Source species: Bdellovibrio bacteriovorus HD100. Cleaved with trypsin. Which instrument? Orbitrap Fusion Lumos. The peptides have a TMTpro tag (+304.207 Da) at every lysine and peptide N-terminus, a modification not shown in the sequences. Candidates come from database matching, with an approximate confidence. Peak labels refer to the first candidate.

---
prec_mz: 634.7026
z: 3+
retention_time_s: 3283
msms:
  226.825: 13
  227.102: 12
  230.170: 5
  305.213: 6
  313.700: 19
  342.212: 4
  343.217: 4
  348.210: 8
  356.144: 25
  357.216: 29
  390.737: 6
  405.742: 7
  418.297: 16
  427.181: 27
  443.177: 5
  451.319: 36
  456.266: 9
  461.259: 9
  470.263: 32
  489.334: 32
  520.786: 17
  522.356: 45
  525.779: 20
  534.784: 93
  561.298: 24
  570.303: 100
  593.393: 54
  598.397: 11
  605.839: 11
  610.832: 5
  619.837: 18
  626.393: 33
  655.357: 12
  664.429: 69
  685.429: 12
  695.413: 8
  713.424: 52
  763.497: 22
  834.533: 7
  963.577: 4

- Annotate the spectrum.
  y1 451.32 | y2 522.36 | y3 593.39 | y4 664.43 | y5 763.50 | y6 834.53 | y7 963.58 | b1 418.30 | b2 489.33 | b3 626.39 | b3^2 313.70 | b4 713.42 | b4^2 357.22 | b5^2 405.74 | b6^2 470.26 | b7^2 534.78 | b8^2 570.30 | b9^2 619.84 | b10^2 655.36 | b4-H2O 695.41 | b4-H2O^2 348.21 | b6-H2O^2 461.26 | b7-H2O^2 525.78 | b8-H2O^2 561.30 | b9-H2O^2 610.83 | a3 598.40 | a4 685.43 | internal-PE 227.10 | internal-PEE 356.14 | internal-PEEA 427.18 | internal-SPEE 443.18 | tag ion 305.21

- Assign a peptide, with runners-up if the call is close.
  LAHSPEEAVAAAK 99%

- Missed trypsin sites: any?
  Count: 0.

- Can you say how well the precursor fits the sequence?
  Error in ppm: -0.4 (calculated m/z 634.7029).

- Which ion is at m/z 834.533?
  Ion: y6. m/z: 834.533. Corresponds to the last 6 residues (AVAAAK), charge 1+.

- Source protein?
  Succinate--CoA ligase [ADP-forming] subunit beta (sucC, Q6MGW1), residues 24 to 36.